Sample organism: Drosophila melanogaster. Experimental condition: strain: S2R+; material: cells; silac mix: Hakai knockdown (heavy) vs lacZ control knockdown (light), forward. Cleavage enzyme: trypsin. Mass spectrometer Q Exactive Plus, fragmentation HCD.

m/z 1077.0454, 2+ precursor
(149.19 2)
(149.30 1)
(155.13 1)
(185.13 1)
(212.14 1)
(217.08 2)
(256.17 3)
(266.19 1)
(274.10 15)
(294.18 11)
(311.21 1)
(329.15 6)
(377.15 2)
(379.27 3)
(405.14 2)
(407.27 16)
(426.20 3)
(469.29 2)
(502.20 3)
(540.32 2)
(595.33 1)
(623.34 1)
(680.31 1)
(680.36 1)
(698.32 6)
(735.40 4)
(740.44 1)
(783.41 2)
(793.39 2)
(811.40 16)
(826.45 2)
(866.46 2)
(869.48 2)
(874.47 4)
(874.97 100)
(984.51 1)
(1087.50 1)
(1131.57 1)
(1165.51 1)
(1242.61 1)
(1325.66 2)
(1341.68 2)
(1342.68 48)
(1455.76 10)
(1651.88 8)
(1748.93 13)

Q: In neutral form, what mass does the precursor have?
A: Neutral mass = 2 × (m/z − 1.00728) = 2152.076 Da.

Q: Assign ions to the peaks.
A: y1 +K(+8.01) = 155.13; y2 +T = 256.17; y4 +NV = 469.29; y5 +A = 540.32; y7 +SL = 740.44; y8 +E = 869.48; y9 +D = 984.51; y10 +F = 1131.57; y12 +PN = 1342.68; y13 +I = 1455.76; y15 +PV = 1651.88; y15^2 = 826.45; y16 +P = 1748.93; y16^2 = 874.97; b2 +SE = 217.08; b3 +G = 274.10; b4 +M = 405.14; b5 +P = 502.20; b7 +PV = 698.32; b8 +I = 811.40; y12-NH3 = 1325.66; y16-NH3^2 = 866.46; b7-H2O = 680.31; b8-H2O = 793.39; a4 = 377.15; a8 = 783.41; LA internal = 185.13; PPV internal = 294.18; PPVI internal = 407.27

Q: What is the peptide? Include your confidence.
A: SEGMPPVIPNFDESLANVTK(+8.01)
Probability: 99%